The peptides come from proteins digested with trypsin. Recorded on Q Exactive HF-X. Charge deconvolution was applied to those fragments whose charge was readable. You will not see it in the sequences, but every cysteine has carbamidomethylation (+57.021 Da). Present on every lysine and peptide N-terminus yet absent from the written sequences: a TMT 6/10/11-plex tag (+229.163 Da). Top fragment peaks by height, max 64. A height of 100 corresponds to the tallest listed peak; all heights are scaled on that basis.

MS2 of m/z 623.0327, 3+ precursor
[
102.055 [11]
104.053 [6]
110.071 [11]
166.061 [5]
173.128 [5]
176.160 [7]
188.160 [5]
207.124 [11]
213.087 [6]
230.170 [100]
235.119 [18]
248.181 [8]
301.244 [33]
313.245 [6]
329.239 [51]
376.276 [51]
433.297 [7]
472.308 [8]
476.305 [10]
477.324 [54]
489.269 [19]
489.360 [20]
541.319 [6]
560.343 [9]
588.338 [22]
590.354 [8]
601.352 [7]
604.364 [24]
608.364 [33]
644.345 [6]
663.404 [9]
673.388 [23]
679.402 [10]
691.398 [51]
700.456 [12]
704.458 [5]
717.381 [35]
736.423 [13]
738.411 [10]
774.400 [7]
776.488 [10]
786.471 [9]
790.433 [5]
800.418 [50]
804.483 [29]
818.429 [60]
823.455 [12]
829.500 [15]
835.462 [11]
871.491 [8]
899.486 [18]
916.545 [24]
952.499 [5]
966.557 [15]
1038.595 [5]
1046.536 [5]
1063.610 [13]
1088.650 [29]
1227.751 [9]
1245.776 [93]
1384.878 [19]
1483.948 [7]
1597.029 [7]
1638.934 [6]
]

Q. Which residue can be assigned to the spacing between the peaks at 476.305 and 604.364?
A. The residue mass of glutamine (Q) is 128.059, which matches the gap of 128.059.

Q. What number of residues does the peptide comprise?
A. It contains 12 residues.

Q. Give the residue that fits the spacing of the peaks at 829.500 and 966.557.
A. A residue mass of 137.059, that of histidine (H), matches the observed gap of 137.057.

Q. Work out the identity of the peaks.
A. 102.055: immonium E | 110.071: immonium H | 230.170: cleaved tag | 301.244: a1 | 329.239: b1 | 476.305: b2 | 601.352: int(ENK) | 604.364: b3 | 663.404: a4 | 673.388: b4-H2O | 691.398: b4 | 700.456: y4 | 738.411: int(HENK) | 776.488: a5 | 786.471: b5-H2O | 804.483: b5 | 829.500: y5 | 835.462: int(PHENK) | 966.557: y6 | 1038.595: b7 | 1063.610: y7 | 1638.934: b10

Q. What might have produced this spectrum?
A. VFQSLPHENKPL
Conf.: 99%

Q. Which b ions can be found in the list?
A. b1, b2, b3, b4, b5, b7 and b10.